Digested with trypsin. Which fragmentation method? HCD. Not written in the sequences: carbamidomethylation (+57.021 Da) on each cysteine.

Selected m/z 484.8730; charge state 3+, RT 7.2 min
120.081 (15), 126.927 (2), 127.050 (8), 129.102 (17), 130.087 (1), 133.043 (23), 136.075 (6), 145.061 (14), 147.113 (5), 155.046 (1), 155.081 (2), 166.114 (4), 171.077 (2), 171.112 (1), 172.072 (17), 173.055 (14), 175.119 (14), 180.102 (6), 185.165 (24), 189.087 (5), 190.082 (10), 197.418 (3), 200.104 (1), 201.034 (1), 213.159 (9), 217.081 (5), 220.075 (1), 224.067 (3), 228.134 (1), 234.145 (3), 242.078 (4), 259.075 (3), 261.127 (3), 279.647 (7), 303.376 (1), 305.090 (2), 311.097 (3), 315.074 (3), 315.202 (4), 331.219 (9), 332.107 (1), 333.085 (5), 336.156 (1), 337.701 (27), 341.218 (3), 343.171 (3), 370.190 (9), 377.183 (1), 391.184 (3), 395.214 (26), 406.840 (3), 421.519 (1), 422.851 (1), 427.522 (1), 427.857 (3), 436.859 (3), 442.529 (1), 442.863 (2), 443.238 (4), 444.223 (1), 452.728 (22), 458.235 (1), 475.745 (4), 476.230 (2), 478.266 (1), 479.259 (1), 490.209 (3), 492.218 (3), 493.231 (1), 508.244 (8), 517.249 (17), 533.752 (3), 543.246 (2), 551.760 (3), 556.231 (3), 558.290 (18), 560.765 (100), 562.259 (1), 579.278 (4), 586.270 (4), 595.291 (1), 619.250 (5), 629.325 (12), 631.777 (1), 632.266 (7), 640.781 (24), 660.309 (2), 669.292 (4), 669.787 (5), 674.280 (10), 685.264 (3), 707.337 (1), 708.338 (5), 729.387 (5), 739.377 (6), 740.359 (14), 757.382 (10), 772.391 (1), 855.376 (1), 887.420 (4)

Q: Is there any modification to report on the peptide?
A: No, there is none to report.

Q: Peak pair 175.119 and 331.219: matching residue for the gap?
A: With a residue mass of 156.101, arginine (R) matches the gap of 156.100.

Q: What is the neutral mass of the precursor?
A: Subtract 1.00728 from the m/z and multiply the result by 3: 1451.597 Da.

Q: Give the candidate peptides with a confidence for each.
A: DGCSEDDTLERR
Reliability: 99%

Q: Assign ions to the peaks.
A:
560.765,y9++
337.701,y5++
395.214,y6++
640.781,y10++
133.043,immonium C(cam)
452.728,y7++
517.249,y8++
173.055,b2
145.061,a2
175.119,y1
331.219,y2
508.244,y8-H2O++
632.266,y10-NH3++
333.085,b3
189.087,int SE-CO
217.081,int SE
669.292,y11++
166.114,y2++
887.420,y7-NH3
443.238,y3-NH3
551.760,y9-H2O++
315.074,b3-H2O
305.090,a3
631.777,y10-H2O++
155.046,b2-H2O
427.522,y10+++
332.107,int SED
772.391,y6-NH3